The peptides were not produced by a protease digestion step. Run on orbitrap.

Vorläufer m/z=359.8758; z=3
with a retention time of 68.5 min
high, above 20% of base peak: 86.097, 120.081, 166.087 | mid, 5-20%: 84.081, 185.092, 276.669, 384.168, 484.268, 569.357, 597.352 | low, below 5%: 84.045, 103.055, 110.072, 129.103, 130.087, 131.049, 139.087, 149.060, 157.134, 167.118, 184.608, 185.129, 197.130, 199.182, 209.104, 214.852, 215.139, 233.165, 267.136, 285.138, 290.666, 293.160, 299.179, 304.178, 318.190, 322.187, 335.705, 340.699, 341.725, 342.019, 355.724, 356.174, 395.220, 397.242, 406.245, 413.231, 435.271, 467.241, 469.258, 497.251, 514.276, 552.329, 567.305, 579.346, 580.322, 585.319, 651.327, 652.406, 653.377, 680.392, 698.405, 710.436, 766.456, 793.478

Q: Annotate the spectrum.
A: 166.087 y1 | 267.136 y2 | 413.231 b3 | 484.268 b4 | 597.352 b5 | 299.179 b5 2+ | 710.436 b6 | 355.724 b6 2+ | 406.245 b7 2+ | 395.220 b3-H2O | 467.241 b4-NH3 | 579.346 b5-H2O | 580.322 b5-NH3 | 290.666 b5-NH3 2+ | 793.478 b7-H2O | 397.242 b7-H2O 2+ | 569.357 a5 | 157.134 int AI-CO | 185.129 int AI | 197.130 int IT-H2O | 209.104 int HA | 215.139 int IT | 322.187 int HAI | 356.174 int FHA | 435.271 int HAII | 469.258 int FHAI | 84.081 imm(K-NH3) | 86.097 imm(L/I) | 110.072 imm(H) | 120.081 imm(F)

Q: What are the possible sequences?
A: KFHAIITTF
Match confidence: 99%

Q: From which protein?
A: Chromodomain-helicase-DNA-binding protein 7 (CHD7, Q9P2D1), residues 1076 to 1084.